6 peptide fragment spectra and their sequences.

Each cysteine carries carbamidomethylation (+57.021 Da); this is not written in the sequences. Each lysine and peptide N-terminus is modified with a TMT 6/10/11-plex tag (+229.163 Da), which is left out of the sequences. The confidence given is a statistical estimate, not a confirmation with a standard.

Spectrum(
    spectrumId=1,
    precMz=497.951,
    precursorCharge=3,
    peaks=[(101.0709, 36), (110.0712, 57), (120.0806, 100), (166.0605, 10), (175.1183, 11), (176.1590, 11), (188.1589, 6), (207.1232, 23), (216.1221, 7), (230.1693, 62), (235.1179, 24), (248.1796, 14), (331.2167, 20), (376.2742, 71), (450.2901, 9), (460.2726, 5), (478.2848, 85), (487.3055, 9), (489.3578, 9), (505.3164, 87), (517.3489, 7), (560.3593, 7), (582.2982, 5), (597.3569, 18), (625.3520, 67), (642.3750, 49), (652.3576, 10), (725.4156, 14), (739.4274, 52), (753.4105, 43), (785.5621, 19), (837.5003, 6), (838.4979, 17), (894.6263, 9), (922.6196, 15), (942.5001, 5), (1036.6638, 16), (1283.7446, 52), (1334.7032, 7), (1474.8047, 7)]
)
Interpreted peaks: 376.27: y(1), 505.32: y(2), 642.38: y(3), 739.43: y(4), 331.22: b(1), 478.28: b(2), 625.35: b(3), 753.41: b(4), 487.31: y(2)-H2O, 460.27: b(2)-H2O, 450.29: a(2), 597.36: a(3), 725.42: a(4), 207.12: int PH-CO, 235.12: int PH, 101.07: Q immonium, 110.07: H immonium, 120.08: F immonium, 230.17: tag ion
Candidate: TFFQPHEK
Estimated confidence: very high, 99%
Mods: only the fixed ones
Species: Nematostella vectensis
Precursor neutral mass: 1490.831 Da

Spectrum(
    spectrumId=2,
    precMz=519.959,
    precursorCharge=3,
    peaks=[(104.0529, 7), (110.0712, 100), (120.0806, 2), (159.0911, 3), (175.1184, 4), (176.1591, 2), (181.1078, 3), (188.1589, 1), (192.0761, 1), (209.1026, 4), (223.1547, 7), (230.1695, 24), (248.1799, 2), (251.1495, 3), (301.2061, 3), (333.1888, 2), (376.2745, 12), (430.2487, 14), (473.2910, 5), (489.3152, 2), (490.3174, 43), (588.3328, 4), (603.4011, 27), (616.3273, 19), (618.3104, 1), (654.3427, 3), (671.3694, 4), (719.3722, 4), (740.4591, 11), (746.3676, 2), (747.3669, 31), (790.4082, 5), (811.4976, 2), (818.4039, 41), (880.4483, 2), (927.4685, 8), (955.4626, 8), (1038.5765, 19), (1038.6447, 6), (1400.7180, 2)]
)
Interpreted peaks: 376.27: y(1), 490.32: y(2), 603.40: y(3), 740.46: y(4), 811.50: y(5), 301.21: b(1), 430.25: b(2), 616.33: b(3), 747.37: b(4), 818.40: b(5), 955.46: b(6), 473.29: y(2)-NH3, 588.33: a(3), 719.37: a(4), 790.41: a(5), 927.47: a(6), 181.11: int AH-CO, 209.10: int AH, 223.15: int HI-CO, 251.15: int HI, 104.05: M immonium, 110.07: H immonium, 159.09: W immonium, 230.17: tag ion
Candidate: AEWMAHINK
Estimated confidence: very high, 99%
Mods: only the fixed ones
Species: Nematostella vectensis
Precursor neutral mass: 1556.855 Da

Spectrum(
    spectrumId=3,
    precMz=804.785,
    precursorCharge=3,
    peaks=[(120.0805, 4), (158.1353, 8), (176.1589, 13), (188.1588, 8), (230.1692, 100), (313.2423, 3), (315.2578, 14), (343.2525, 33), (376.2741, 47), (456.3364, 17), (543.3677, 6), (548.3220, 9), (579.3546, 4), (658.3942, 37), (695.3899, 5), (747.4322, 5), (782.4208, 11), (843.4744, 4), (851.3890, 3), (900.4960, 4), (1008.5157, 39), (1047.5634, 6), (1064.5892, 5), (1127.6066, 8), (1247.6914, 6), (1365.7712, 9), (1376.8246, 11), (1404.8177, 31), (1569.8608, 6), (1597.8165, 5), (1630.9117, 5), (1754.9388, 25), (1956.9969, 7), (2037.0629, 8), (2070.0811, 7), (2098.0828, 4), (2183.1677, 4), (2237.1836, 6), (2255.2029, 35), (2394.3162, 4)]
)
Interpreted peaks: 376.27: y(1), 548.32: y(3), 695.39: y(4), 782.42: y(5), 1008.52: y(7), 1365.77: y(8), 1569.86: y(10), 1754.94: y(12), 1957.00: y(14), 2070.08: y(15), 343.25: b(1), 456.34: b(2), 543.37: b(3), 658.39: b(4), 843.47: b(6), 900.50: b(7), 1047.56: b(8), 1404.82: b(9), 1630.91: b(11), 2037.06: b(15), 315.26: a(1), 1376.82: a(9), 120.08: F immonium, 230.17: tag ion
Candidate: LLSDGQGFKPESFGDK
Estimated confidence: very high, 99%
Mods: only the fixed ones
Species: Nematostella vectensis
Precursor neutral mass: 2411.333 Da

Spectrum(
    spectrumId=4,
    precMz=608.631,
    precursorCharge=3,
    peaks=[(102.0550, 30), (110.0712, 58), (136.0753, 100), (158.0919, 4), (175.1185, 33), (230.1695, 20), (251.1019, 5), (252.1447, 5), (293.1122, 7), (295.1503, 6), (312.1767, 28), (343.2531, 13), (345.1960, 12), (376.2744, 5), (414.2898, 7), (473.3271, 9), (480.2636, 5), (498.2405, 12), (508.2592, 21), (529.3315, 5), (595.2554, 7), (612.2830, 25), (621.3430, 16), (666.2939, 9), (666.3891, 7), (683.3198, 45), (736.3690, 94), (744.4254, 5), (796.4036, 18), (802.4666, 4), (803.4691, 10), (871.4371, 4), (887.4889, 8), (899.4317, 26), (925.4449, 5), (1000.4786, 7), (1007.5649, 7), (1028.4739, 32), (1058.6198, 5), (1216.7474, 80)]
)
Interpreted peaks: 175.12: y(1), 312.18: y(2), 498.24: y(4), 612.28: y(5), 683.32: y(6), 796.40: y(7), 925.44: y(8), 345.20: b(1), 508.26: b(2), 621.34: b(3), 736.37: b(4), 899.43: b(5), 1028.47: b(6), 158.09: y(1)-NH3, 295.15: y(2)-NH3, 595.26: y(5)-NH3, 666.29: y(6)-NH3, 480.26: a(2), 871.44: a(5), 1000.48: a(6), 293.11: int YE, 102.06: E immonium, 110.07: H immonium, 136.08: Y immonium, 230.17: tag ion
Candidate: DYLDYEIANGEHR
Estimated confidence: very high, 99%
Mods: only the fixed ones
Species: Nematostella vectensis
Precursor neutral mass: 1822.871 Da

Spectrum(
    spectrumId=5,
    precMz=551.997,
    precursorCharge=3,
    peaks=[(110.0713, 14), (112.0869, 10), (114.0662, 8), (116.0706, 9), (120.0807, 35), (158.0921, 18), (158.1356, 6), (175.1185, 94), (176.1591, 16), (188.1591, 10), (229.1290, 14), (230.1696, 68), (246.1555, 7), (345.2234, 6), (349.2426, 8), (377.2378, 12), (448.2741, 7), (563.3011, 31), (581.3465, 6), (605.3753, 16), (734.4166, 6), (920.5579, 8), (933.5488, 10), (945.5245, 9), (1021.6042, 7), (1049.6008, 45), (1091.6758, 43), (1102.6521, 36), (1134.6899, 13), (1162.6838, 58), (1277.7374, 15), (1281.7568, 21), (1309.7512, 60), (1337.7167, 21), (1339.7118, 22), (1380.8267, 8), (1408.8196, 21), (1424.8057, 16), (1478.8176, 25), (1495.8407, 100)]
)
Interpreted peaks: 175.12: y(1), 246.16: y(2), 345.22: y(3), 605.38: y(5), 734.42: y(6), 1091.68: y(7), 1277.74: y(9), 377.24: b(1), 448.27: b(2), 563.30: b(3), 920.56: b(4), 1049.60: b(5), 1162.68: b(6), 1309.75: b(7), 1408.82: b(8), 158.09: y(1)-NH3, 229.13: y(2)-NH3, 349.24: a(1), 1021.60: a(5), 1134.69: a(6), 1281.76: a(7), 1380.83: a(8), 112.09: R-NH3 immonium, 120.08: F immonium, 230.17: tag ion
Candidate: FADKELFVAR
Estimated confidence: very high, 99%
Mods: only the fixed ones
Species: Nematostella vectensis
Precursor neutral mass: 1652.969 Da

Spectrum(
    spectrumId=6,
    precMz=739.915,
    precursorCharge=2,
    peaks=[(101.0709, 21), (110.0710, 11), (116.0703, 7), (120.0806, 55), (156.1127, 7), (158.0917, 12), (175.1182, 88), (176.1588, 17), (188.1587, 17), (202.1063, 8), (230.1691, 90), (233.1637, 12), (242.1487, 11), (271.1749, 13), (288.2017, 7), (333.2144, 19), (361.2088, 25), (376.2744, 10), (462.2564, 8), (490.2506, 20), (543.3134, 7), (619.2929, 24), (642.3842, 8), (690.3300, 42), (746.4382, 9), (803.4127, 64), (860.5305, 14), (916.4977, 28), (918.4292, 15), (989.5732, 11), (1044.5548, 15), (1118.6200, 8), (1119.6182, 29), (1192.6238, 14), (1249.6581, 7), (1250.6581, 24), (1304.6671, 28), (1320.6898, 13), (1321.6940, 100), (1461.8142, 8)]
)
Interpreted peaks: 175.12: y(1), 288.20: y(2), 860.53: y(7), 989.57: y(8), 1118.62: y(9), 361.21: b(1), 490.25: b(2), 619.29: b(3), 690.33: b(4), 803.41: b(5), 916.50: b(6), 1044.55: b(7), 158.09: y(1)-NH3, 271.17: y(2)-NH3, 333.21: a(1), 462.26: a(2), 242.15: int LQ, 101.07: Q immonium, 120.08: F immonium, 230.17: tag ion
Candidate: MEEALLQFIR
Estimated confidence: very high, 99%
Mods: only the fixed ones
Precursor neutral mass: 1477.815 Da

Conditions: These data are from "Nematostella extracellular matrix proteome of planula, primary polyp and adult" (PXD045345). Sample source (organism): Nematostella vectensis. Proteins were cut into peptides with trypsin. Instrument of acquisition: Q Exactive.